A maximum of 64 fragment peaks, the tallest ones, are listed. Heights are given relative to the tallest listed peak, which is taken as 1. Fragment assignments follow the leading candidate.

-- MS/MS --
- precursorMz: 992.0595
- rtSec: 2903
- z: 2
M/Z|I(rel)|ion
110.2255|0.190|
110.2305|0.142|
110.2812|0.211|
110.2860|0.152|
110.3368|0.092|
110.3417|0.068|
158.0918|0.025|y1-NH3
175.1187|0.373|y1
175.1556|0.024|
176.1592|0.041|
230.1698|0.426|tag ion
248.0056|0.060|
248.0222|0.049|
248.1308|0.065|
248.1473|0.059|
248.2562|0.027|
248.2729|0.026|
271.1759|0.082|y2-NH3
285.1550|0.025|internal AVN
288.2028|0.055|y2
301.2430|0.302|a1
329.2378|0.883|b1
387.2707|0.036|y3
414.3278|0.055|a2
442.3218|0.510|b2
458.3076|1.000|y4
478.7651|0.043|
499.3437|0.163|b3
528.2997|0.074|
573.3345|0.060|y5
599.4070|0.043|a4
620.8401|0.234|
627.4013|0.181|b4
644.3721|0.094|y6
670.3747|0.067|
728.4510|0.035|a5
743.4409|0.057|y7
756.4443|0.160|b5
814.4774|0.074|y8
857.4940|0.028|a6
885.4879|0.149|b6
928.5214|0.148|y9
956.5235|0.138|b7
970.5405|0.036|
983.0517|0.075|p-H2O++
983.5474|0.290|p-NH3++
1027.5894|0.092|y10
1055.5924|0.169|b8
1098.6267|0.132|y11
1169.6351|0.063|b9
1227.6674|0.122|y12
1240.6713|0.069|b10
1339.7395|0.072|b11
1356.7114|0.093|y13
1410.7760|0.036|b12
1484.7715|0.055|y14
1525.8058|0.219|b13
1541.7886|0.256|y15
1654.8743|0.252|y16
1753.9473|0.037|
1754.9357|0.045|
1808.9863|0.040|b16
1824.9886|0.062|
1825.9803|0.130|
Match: (tmt)-VIGQEEAVNAVADAVIR (0.99)
Elemental formula: C83[13C]4H148N23[15N]O28
Calculated mass: 1982.0999 Da
Precursor mass error: +2.3 ppm
Matched intensity: 79%
Bonds covered: 16 of 16
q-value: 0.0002
Protein: Chaperone protein ClpB (clpB, A0ABX6NDD3)
Taxon: Oceanidesulfovibrio marinus

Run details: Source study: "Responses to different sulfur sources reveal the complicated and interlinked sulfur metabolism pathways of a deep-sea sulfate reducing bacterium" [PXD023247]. The sample material stems from Oceanidesulfovibrio marinus. Experimental condition: run type: fraction series; strain: CS1; material: cells. Protein digestion was performed with trypsin. For these measurements the instrument was Q Exactive Plus and fragmentation was done by HCD.